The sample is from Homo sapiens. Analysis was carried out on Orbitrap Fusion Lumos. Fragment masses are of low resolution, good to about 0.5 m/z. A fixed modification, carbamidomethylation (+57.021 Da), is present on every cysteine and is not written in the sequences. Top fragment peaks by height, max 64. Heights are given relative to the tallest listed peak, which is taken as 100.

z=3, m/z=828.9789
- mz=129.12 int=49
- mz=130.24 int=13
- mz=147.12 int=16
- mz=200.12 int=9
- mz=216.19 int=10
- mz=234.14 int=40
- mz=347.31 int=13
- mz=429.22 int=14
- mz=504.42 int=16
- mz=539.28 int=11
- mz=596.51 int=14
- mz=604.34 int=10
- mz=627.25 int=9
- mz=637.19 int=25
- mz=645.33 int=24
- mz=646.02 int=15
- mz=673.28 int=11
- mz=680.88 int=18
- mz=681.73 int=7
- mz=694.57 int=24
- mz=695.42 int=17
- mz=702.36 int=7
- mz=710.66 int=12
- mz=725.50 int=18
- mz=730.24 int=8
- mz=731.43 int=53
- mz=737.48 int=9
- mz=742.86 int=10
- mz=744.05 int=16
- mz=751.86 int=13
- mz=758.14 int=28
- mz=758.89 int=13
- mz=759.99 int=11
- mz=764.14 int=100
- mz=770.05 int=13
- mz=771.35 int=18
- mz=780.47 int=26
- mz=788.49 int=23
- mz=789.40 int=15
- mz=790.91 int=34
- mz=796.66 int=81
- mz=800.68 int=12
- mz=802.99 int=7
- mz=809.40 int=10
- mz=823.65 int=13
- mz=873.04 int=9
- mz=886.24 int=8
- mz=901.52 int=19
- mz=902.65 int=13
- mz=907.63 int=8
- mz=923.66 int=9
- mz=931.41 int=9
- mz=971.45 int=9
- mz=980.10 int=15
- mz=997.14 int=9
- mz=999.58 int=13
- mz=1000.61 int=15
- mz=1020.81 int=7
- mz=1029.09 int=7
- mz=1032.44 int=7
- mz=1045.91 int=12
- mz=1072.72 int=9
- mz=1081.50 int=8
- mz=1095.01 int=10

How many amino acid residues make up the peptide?
20 residues long.

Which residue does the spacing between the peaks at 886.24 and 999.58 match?
Taking the difference yields 113.34, in agreement with leucine or isoleucine (L/I), residue mass 113.08.

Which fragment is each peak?
129.12 = y1-H2O; 147.12 = y1; 200.12 = b2; 216.19 = y2-H2O; 234.14 = y2; 347.31 = y3; 429.22 = b4; 504.42 = b9-H3PO4++; 604.34 = y5; 627.25 = b6-H3PO4; 645.33 = b11-H3PO4++; 673.28 = y6-H3PO4; 694.57 = b11++ or b12-H3PO4++; 730.24 = y18-H3PO4+++; 744.05 = b12++; 771.35 = y6; 788.49 = y7-H3PO4; 789.40 = y7-H3PO4 13C; 796.66 = prec-H3PO4+++; 886.24 = y7; 901.52 = y8-H3PO4; 902.65 = y8-H3PO4 13C; 980.10 = y16-H3PO4++; 999.58 = y8; 1000.61 = y9-H3PO4; 1020.81 = b17-H3PO4++; 1029.09 = y16++; 1081.50 = y9-NH3

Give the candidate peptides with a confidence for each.
1. KANDES(+79.97)NEHS(+79.97)DVIDS(+79.97)QELSK (near certain, 99%)

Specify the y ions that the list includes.
y1, y2, y3, y5, y6, y7, y8 and y16.

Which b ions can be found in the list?
b2, b4 and b12.

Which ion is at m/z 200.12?
That peak, m/z 200.12, is b2: the first 2 residues (KA), charge 1+.

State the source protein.
Osteopontin (SPP1, P10451), residues 249 to 268.